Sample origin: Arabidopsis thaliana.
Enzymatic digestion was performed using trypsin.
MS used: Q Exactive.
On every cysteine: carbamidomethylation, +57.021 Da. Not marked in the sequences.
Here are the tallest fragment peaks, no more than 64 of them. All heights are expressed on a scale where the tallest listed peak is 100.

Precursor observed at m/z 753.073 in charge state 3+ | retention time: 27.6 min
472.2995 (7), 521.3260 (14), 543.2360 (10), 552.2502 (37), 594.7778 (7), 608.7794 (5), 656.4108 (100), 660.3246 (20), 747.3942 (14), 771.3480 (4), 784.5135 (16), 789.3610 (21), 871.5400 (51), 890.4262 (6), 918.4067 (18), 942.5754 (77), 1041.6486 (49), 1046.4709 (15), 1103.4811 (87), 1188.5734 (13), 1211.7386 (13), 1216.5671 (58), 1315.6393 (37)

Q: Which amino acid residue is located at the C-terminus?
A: R (arginine).

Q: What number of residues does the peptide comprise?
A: Residues: 21.

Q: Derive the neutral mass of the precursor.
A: Neutral mass = 3 × (m/z − 1.00728) = 2256.197 Da.

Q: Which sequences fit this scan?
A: AARETMEEQGLVASKPVAITR
Estimated confidence: 0.99
Also possible: -

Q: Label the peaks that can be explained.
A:
521.3260	y10^2
543.2360	b10-18^2
552.2502	b10^2
608.7794	b11^2
656.4108	y6
660.3246	b6
747.3942	p-17^3
771.3480	b7-18
784.5135	y7
789.3610	b7
871.5400	y8
918.4067	b8
942.5754	y9
1041.6486	y10
1046.4709	b9
1103.4811	b10
1188.5734	a11
1211.7386	y12
1216.5671	b11
1315.6393	b12

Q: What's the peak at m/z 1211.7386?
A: m/z 1211.7386 is labelled y12, which refers to the last 12 residues (GLVASKPVAITR), charge 1+.

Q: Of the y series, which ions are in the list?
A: y6, y7, y8, y9, y10 and y12.

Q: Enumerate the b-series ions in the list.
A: b6, b7, b8, b9, b10, b11 and b12.

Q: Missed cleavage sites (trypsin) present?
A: 1, located after R3.